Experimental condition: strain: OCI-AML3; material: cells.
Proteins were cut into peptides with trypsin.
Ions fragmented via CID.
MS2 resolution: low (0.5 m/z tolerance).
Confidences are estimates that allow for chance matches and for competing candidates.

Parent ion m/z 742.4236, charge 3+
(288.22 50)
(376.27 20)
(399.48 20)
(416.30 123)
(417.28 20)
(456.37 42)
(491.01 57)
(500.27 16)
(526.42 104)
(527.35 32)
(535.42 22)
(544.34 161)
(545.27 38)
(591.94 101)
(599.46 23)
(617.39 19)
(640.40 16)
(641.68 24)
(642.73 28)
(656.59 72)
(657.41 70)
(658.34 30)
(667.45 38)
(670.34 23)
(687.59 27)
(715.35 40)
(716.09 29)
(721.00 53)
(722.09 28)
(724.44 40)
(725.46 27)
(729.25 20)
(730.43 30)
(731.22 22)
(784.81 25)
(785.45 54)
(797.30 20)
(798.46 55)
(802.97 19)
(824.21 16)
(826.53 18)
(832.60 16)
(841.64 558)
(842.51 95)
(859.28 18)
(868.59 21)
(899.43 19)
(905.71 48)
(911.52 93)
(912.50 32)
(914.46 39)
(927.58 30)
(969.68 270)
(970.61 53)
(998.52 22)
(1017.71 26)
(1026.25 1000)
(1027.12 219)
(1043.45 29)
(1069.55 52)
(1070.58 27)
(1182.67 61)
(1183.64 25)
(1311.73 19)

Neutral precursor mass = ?
Subtract 1.00728 from the m/z and multiply the result by 3: 2224.249 Da.

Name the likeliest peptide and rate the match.
(+229.16)-QIQAQISALEEQLQQIR, 99%

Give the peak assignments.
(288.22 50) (y2)
(376.27 20) (?)
(399.48 20) (?)
(416.30 123) (y3)
(417.28 20) (y3 M+1)
(456.37 42) (?)
(491.01 57) (?)
(500.27 16) (?)
(526.42 104) (b8-18(2+))
(527.35 32) (?)
(535.42 22) (b8(2+))
(544.34 161) (y4)
(545.27 38) (y4 M+1)
(591.94 101) (b9(2+))
(599.46 23) (b3)
(617.39 19) (?)
(640.40 16) (?)
(641.68 24) (?)
(642.73 28) (?)
(656.59 72) (?)
(657.41 70) (?)
(658.34 30) (?)
(667.45 38) (?)
(670.34 23) (b4)
(687.59 27) (?)
(715.35 40) (?)
(716.09 29) (?)
(721.00 53) (b11(2+))
(722.09 28) (?)
(724.44 40) (?)
(725.46 27) (?)
(729.25 20) (?)
(730.43 30) (?)
(731.22 22) (?)
(784.81 25) (?)
(785.45 54) (y6)
(797.30 20) (?)
(798.46 55) (b5)
(802.97 19) (?)
(824.21 16) (?)
(826.53 18) (?)
(832.60 16) (?)
(841.64 558) (b13(2+))
(842.51 95) (?)
(859.28 18) (?)
(868.59 21) (?)
(899.43 19) (?)
(905.71 48) (?)
(911.52 93) (b6)
(912.50 32) (b6 M+1)
(914.46 39) (y7)
(927.58 30) (?)
(969.68 270) (b15(2+))
(970.61 53) (?)
(998.52 22) (b7)
(1017.71 26) (?)
(1026.25 1000) (b16(2+))
(1027.12 219) (?)
(1043.45 29) (y8)
(1069.55 52) (b8)
(1070.58 27) (b8 M+1)
(1182.67 61) (b9)
(1183.64 25) (b9 M+1)
(1311.73 19) (b10)